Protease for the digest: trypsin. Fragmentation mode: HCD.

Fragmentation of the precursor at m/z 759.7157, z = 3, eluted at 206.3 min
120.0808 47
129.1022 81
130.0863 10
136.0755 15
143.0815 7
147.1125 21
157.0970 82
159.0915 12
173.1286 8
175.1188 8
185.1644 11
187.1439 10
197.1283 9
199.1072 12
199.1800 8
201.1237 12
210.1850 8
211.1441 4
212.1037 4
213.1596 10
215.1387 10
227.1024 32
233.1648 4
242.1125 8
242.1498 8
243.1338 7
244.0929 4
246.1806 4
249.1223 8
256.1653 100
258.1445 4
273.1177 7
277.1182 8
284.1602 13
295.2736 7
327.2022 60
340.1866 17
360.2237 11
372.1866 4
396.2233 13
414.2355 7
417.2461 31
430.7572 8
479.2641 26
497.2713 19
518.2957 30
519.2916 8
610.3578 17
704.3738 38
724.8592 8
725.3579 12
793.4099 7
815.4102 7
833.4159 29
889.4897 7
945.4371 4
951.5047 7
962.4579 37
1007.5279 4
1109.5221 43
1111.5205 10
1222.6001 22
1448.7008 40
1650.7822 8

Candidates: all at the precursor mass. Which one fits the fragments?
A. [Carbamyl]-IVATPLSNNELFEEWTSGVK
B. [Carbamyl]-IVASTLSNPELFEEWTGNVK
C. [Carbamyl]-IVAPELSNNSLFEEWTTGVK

Best fit: B
Match counts for b and y ions: 5 for A, 16 for B and 5 for C.

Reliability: 99%
Peak assignments:
ion	m/z
immonium F	120.0808
a1	129.1022
y1-NH3	130.0863
y1	147.1125
b1	157.0970
immonium W	159.0915
internal LS-CO	173.1286
internal TL-CO	187.1439
internal TL-H2O	197.1283
internal PE-CO	199.1072
internal LS	201.1237
internal NP	212.1037
internal TL	215.1387
internal PE	227.1024
internal EL	243.1338
y2	246.1806
internal FE-CO	249.1223
b2	256.1653
internal VAS	258.1445
internal TGN	273.1177
internal FE	277.1182
b3	327.2022
internal PEL	340.1866
y3	360.2237
internal TGNV	372.1866
b4-H2O	396.2233
b4	414.2355
y4	417.2461
b5-H2O	497.2713
y5	518.2957
b6-H2O	610.3578
y6	704.3738
y12²⁺	724.8592
y12²⁺ iso1	725.3579
y7-H2O	815.4102
y7	833.4159
y8-NH3	945.4371
y8	962.4579
y9	1109.5221
y10	1222.6001
y12	1448.7008